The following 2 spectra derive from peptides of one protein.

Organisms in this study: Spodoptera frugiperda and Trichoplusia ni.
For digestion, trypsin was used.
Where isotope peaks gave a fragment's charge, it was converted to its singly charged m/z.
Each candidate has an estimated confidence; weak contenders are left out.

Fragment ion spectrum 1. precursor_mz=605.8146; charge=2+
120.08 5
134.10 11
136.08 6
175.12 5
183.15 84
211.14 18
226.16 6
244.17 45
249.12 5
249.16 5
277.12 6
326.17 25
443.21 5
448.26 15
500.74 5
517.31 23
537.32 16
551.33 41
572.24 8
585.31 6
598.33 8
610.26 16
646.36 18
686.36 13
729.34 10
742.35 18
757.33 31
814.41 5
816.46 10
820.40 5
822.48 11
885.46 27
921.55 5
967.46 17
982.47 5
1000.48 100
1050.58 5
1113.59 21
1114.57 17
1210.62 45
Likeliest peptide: PIDAQTHGFPK (0.99)
Ions assigned: 244.17 (y2+); 448.26 (y4+); 585.31 (y5+); 686.36 (y6+); 814.41 (y7+); 885.46 (y8+); 1000.48 (y9+); 500.74 (y9++); 211.14 (b2+); 326.17 (b3+); 820.40 (b8+); 967.46 (b9+); 226.16 (y2-H2O+); 982.47 (y9-H2O+); 183.15 (a2+); 1210.62 (parent+); 120.08 (imm(F))

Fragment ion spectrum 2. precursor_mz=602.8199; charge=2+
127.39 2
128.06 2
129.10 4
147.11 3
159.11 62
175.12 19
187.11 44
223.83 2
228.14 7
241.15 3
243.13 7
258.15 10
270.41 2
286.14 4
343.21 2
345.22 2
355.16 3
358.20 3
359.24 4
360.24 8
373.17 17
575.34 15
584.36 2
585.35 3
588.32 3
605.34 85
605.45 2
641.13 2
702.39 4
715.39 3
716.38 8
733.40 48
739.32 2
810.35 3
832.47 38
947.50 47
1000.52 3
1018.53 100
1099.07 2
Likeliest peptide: SVADVQPYAVR (0.99)
Ions assigned: 175.12 (y1+); 345.22 (y3+); 605.34 (y5+); 733.40 (y6+); 832.47 (y7+); 947.50 (y8+); 1018.53 (y9+); 187.11 (b2+); 258.15 (b3+); 373.17 (b4+); 1000.52 (y9-H2O+); 355.16 (b4-H2O+); 159.11 (a2+); 228.14 (int. VQ); 286.14 (int. VAD)

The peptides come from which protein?
97 kDa heat shock protein isoform X1 (LOC113508321, A0A7E5X348, Trichoplusia ni).

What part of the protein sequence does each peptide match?
SVADVQPYAVR (396-406), PIDAQTHGFPK (593-603).

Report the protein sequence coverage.
3% of the protein: 22 of 838 residues.